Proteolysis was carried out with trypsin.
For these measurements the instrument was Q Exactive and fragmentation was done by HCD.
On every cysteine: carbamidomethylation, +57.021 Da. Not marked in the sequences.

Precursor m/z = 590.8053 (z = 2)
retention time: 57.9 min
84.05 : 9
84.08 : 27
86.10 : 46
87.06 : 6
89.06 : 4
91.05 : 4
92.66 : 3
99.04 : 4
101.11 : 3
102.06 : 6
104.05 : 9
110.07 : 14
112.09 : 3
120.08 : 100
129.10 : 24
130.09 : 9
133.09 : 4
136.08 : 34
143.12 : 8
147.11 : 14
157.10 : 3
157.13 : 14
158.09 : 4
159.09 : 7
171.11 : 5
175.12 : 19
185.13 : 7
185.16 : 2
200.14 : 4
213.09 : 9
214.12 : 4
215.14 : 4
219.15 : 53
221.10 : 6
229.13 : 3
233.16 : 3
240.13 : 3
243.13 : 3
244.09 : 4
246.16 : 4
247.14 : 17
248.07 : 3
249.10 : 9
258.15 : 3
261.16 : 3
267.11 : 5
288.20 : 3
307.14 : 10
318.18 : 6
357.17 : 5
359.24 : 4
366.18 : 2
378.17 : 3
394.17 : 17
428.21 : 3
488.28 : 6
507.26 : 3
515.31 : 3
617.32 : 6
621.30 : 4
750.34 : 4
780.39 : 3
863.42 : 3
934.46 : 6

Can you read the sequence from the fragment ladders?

The precursor at m/z 590.8053, charge 2+, has a neutral mass of 1179.596 Da.

From the C-terminus, the y series, with water plus one proton (19.018) as its origin:
y1 147.11: +128.09 = K
y2 307.14: +160.03 = C(+57.02)
y3 394.17: +87.03 = S
y4 507.26: +113.09 = L/I
y5 621.30: +114.04 = N
y6 750.34: +129.04 = E
y7 863.42: +113.08 = L/I
y8 934.46: +71.04 = A
What is left from the last y ion to MH+: 246.14 = tentatively F + V, order unknown

b series (read from the N-terminus; start 1.007, a proton):
b2 247.14: +246.13 = tentatively F + V, order unknown
b3 318.18: +71.04 = A

Together the steps give <gap 246.13>ALENLSCK, with each open stretch written as its mass. L = Leu or Ile.

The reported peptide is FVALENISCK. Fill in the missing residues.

FV accounts for the 246.13 gap (calc. 246.137).
Calculated mass 1179.596 Da; observed 1179.596 Da.

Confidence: 99%
Matched peaks: {"84.05": "imm. E-18", "84.08": "imm. K-17", "86.10": "imm. L/I", "87.06": "imm. N", "101.11": "imm. K", "102.06": "imm. E", "120.08": "imm. F", "129.10": "y1-18", "130.09": "y1-17", "143.12": "int VA-28", "147.11": "y1", "157.13": "int AL-28", "171.11": "int VA", "185.13": "int AL", "215.14": "int LE-28", "219.15": "a2", "229.13": "b2-18", "243.13": "int LE", "244.09": "int EN", "247.14": "b2", "248.07": "int SC", "307.14": "y2", "318.18": "b3", "357.17": "int LEN", "394.17": "y3", "428.21": "int ALEN", "507.26": "y4", "621.30": "y5", "750.34": "y6", "863.42": "y7", "934.46": "y8"}